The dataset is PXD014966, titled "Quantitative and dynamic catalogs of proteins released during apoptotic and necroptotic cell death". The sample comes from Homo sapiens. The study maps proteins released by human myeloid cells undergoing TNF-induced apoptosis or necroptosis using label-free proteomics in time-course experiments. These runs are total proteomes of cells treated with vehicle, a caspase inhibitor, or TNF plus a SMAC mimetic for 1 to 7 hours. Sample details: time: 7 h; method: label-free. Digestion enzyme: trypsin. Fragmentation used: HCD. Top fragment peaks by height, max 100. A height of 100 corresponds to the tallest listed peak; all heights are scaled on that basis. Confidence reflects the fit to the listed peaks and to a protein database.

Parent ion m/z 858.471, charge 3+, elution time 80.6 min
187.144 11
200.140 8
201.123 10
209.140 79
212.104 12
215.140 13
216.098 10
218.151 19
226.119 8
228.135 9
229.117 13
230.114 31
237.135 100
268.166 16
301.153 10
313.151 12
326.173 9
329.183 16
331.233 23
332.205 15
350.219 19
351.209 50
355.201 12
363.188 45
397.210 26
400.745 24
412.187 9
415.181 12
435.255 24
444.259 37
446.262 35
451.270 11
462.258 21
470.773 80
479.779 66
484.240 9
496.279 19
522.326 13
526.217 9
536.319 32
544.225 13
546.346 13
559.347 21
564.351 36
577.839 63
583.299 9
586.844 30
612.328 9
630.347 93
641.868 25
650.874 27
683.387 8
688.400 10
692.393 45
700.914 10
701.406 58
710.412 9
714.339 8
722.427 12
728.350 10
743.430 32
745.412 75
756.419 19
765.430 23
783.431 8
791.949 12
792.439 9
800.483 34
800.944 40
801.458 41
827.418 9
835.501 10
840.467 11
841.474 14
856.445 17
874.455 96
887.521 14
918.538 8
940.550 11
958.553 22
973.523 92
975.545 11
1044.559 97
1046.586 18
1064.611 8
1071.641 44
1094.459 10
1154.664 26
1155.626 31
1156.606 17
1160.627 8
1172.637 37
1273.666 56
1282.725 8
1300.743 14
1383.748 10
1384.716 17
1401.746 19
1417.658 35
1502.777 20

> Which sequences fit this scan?
1. HVITLHVSALTQTQAVEGEIDLAK - firm

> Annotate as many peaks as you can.
int IT-CO 187.144; y_2-H2O 200.140; y_2-NH3 201.123; a_2 209.140; int TQ-H2O 212.104; int IT 215.140; y_2 218.151; int VE 229.117; int TQ 230.114; b_2 237.135; int TQA 301.153; y_3 331.233; b_3-H2O 332.205; b_3 350.219; b_6++ 351.209; b_7++ 400.745; int VEGE 415.181; b_8-H2O++ 435.255; b_8++ 444.259; y_4 446.262; b_4 451.270; b_9-H2O++ 470.773; b_9++ 479.779; b_10++ 536.319; b_5-H2O 546.346; y_5 559.347; b_5 564.351; b_11-H2O++ 577.839; b_11++ 586.844; b_12-H2O++ 641.868; b_12++ 650.874; y_6 688.400; b_13-H2O++ 692.393; b_6 701.406; y_7 745.412; b_14-H2O++ 756.419; b_14++ 765.430; b_15-H2O++ 791.949; b_15-NH3++ 792.439; b_7 800.483; b_15++ 800.944; b_16-H2O++ 841.474; y_8-H2O 856.445; y_8 874.455; b_8 887.521; b_9-H2O 940.550; b_9 958.553; y_9 973.523; y_10 1044.559; b_10 1071.641; b_11-H2O 1154.664; y_22-NH3++ 1160.627; y_12 1273.666; b_12-H2O 1282.725; b_12 1300.743; y_13-NH3 1384.716; y_13 1401.746; y_14 1502.777

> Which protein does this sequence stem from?
DNA replication licensing factor MCM5 (MCM5, P33992), residues 535 to 558.

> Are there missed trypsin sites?
No missed cleavages.

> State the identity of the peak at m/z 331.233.
m/z 331.233 is identified as y_3, representing the last 3 residues (LAK), charge 1+.